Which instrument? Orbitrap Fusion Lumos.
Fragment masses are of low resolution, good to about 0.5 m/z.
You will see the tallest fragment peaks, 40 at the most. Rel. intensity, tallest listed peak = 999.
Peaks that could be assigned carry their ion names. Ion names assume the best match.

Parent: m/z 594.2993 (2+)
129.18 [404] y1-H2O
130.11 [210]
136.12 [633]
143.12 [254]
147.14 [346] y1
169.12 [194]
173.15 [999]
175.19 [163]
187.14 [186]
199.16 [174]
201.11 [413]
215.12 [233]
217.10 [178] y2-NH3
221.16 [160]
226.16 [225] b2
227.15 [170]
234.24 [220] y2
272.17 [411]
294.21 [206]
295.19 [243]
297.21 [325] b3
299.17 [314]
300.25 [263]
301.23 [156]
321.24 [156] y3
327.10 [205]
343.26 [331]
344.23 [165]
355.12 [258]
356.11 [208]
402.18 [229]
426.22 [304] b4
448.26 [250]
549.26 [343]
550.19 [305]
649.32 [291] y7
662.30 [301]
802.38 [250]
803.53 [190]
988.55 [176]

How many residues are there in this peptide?
12 residues in total.

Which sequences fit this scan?
(-17.03)-QNAEIVSAASSK (confidence 99%)

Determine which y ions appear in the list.
y1, y2, y3 and y7.

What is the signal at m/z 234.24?
That peak, m/z 234.24, is y2: the last 2 residues (SK), charge 1+.

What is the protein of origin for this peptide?
Nuclear receptor coactivator 7 (Ncoa7, Q6DFV7), residues 29 to 40.